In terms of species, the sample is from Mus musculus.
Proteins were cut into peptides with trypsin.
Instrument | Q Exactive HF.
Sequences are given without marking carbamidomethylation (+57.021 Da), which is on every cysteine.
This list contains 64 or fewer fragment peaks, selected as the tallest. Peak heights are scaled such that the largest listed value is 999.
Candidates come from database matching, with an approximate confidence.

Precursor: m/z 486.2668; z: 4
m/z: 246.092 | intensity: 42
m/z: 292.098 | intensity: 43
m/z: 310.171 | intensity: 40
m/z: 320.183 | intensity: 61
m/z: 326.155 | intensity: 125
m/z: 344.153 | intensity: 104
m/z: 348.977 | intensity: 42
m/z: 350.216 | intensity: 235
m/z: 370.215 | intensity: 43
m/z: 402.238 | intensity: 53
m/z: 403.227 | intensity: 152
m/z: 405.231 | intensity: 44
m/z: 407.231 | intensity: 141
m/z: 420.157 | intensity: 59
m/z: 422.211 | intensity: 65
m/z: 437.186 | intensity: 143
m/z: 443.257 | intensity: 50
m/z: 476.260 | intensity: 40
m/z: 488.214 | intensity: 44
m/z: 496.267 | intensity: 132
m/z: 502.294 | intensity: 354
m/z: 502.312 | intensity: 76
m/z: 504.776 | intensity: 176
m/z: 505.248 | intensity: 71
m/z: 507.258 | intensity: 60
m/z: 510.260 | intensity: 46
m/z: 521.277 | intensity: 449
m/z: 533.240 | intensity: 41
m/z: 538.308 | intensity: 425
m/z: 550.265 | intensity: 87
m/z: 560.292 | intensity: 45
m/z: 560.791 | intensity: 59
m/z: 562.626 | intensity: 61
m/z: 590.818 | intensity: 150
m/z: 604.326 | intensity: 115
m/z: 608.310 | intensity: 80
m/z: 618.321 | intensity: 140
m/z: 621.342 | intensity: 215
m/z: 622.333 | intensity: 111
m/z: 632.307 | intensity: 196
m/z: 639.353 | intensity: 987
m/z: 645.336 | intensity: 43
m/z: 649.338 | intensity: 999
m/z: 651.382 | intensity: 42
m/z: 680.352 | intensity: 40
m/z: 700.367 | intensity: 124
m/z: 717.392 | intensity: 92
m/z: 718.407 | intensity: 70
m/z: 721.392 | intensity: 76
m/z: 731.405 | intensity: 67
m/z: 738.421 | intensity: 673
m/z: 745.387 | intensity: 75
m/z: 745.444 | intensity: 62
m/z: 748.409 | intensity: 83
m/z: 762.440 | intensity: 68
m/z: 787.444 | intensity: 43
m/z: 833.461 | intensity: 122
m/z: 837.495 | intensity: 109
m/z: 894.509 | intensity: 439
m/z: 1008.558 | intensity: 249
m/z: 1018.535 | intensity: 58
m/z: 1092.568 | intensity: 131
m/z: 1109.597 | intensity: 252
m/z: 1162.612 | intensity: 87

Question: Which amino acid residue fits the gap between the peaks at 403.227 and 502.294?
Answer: The match is valine (V): gap 99.067, residue mass 99.068.

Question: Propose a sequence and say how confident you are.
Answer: VIHGNQIATNGVVHVIDR
Certainty: 0.99
Not ruled out: n/a

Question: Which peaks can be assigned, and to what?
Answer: {"y5++": 320.183, "int ATNG": 344.153, "b3": 350.216, "y3": 403.227, "b4": 407.231, "int IHGN": 422.211, "int HGNQ": 437.186, "y9-NH3++": 496.267, "y4": 502.294, "y9++": 504.776, "b5": 521.277, "y11++": 590.818, "y5-H2O": 621.342, "y5-NH3": 622.333, "b6-NH3": 632.307, "y5": 639.353, "b6": 649.338, "y6-NH3": 721.392, "y6": 738.421, "b7-NH3": 745.387, "b8": 833.461, "y7": 837.495, "y8": 894.509, "y9": 1008.558, "y10-NH3": 1092.568, "y10": 1109.597, "y11-H2O": 1162.612}

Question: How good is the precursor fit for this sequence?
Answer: Using the theoretical m/z of 486.2709, one obtains an error of -8.4 ppm.

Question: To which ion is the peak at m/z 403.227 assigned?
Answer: m/z 403.227 is y3: the last 3 residues (IDR), charge 1+.